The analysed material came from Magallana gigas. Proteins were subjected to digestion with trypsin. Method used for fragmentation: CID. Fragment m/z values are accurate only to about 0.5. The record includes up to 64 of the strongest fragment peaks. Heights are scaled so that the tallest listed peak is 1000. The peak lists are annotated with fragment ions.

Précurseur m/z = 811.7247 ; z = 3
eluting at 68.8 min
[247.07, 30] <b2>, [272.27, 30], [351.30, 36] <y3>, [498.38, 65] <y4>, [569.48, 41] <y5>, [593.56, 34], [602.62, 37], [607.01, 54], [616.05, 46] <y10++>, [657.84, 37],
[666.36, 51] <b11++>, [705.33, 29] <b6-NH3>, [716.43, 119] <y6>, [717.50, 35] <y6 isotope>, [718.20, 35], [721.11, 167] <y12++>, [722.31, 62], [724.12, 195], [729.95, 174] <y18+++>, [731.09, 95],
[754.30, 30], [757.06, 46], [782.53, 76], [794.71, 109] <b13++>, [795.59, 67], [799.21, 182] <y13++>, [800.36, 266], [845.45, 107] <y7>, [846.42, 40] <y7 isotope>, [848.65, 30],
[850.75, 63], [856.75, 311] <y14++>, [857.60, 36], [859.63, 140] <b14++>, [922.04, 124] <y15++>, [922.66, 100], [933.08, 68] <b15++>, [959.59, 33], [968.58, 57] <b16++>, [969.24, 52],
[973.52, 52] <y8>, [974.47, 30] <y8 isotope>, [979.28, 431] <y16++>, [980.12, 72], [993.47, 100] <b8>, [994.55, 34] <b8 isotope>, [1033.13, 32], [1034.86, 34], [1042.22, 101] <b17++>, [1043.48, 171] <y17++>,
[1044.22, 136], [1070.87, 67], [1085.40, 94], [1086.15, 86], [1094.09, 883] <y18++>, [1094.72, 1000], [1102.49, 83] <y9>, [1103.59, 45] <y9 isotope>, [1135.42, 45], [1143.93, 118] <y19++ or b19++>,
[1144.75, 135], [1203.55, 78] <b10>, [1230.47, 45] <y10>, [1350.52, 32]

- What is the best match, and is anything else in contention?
  FVTENMDRPIQEQEFAFGFK [near certain]

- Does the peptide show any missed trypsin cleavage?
  No missed sites.